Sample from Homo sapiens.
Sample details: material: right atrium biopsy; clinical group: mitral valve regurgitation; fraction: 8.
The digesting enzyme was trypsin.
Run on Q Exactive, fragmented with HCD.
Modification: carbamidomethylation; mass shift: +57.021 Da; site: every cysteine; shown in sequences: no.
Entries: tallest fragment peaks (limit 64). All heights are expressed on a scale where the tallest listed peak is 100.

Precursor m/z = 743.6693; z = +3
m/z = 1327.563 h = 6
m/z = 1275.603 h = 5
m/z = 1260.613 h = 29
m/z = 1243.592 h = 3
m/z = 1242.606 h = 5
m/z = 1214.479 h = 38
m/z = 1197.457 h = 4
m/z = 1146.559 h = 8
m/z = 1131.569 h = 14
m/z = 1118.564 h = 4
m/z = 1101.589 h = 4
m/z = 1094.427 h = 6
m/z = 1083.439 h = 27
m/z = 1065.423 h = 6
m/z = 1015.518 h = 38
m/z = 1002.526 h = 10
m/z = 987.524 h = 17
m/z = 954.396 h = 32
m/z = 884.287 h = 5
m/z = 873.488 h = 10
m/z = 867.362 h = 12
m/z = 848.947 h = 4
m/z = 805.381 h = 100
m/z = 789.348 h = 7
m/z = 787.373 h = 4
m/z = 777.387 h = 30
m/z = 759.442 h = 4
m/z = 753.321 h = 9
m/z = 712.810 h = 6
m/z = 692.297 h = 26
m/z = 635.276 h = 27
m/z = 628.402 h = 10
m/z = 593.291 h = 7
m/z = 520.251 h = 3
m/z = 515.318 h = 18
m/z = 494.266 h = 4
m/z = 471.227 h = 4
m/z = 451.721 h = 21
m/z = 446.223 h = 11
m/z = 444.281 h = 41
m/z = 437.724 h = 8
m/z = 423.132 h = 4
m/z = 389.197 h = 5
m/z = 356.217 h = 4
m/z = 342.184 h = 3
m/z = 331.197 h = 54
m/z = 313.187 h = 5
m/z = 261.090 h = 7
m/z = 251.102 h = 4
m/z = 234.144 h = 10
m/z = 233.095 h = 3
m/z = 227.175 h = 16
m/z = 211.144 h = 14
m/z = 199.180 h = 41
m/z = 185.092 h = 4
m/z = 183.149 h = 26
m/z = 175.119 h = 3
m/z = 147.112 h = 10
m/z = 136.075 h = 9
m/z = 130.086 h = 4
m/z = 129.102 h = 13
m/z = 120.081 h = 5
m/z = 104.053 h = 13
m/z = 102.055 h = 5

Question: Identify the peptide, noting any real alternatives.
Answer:
#1 YREAN(+0.98)GLPIMESNCFDPSK | 99%

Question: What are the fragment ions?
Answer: 102.055 -> imm E, 104.053 -> imm M, 120.081 -> imm F, 129.102 -> y1-H2O, 130.086 -> y1-NH3, 136.075 -> imm Y, 147.112 -> y1, 183.149 -> int. LP-CO, 185.092 -> int. PS, 211.144 -> int. LP, 233.095 -> int. ME-CO, 234.144 -> y2, 261.090 -> int. ME, 313.187 -> y3-H2O, 331.197 -> y3, 342.184 -> int. PIM, 423.132 -> int. CFD, 446.223 -> y4, 451.721 -> b8²⁺, 471.227 -> int. PIME, 520.251 -> b4, 593.291 -> y5, 635.276 -> b5, 692.297 -> b6, 712.810 -> y12²⁺, 753.321 -> y6, 777.387 -> a7, 787.373 -> b7-H2O, 789.348 -> y14-NH3²⁺, 805.381 -> b7, 867.362 -> y7, 954.396 -> y8, 987.524 -> a9, 1015.518 -> b9, 1065.423 -> y9-H2O, 1083.439 -> y9, 1118.564 -> a10, 1146.559 -> b10, 1197.457 -> y10-NH3, 1214.479 -> y10, 1275.603 -> b11, 1327.563 -> y11

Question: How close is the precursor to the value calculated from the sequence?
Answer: A theoretical m/z of 743.6699 puts the error at -0.8 ppm.

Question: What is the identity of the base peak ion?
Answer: m/z 805.381 is assigned as b7, that is, the first 7 residues (YREANGL), charge 1+.